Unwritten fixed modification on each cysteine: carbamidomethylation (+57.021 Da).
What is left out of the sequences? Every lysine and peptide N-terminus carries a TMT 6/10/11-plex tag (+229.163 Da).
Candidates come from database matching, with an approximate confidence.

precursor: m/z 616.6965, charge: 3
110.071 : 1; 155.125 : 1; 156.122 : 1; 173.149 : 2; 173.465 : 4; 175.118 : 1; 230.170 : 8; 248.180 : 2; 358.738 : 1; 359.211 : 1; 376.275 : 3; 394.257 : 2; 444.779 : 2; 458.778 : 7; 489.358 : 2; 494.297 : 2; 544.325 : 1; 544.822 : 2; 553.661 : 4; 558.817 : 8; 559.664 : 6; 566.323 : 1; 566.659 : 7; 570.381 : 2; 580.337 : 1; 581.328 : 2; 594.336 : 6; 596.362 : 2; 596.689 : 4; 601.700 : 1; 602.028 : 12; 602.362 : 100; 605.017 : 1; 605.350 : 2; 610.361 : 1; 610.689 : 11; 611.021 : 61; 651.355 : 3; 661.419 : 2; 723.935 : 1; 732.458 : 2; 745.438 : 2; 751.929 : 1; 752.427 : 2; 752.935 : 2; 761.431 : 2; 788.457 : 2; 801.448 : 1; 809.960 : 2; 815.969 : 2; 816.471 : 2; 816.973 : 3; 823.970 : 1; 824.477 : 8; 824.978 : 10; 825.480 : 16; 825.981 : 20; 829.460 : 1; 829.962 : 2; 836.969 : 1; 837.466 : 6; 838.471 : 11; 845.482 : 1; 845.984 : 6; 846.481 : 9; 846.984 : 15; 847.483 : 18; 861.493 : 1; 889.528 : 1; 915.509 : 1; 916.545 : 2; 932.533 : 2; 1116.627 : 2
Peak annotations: {"cleaved tag": 230.170, "b2 2+": 358.738, "b1": 359.211, "y1": 376.275, "b3 2+": 394.257, "b4 2+": 458.778, "b5 2+": 494.297, "b6 2+": 558.817, "b7 2+": 594.336, "parent-H2O 3+": 610.689, "parent-NH3 3+": 611.021, "y3": 661.419, "y4": 732.458, "y9 2+": 745.438, "y5": 861.493, "y6-NH3": 915.509, "b4": 916.545, "y6": 932.533, "b6": 1116.627}
Candidates, best first:
1. EKAEAEAREK (99%)
Mods: only the fixed ones | Molecular formula: C71[13C]12H141N18[15N]3O25 | Calculated mass: 1847.0721 Da | Share of listed intensity explained: 28% | Bonds covered: 8 of 9 | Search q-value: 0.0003 | Species: Chaetomium thermophilum | Order not fixed by the main ion series: R8-E9

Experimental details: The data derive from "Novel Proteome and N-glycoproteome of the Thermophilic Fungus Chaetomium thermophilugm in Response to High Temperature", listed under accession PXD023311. Species of origin: Thermochaetoides thermophila. Sample details: strain: CGMCC 3.17990; material: mycelium; medium: CCM medium; time: 3 days growth; temperature: 30, 50 and 55 °C mixed in one TMT set; fraction: 7. Enzyme used for proteolysis: trypsin. The mass spectrometer used was Q Exactive Plus, with HCD as the fragmentation method.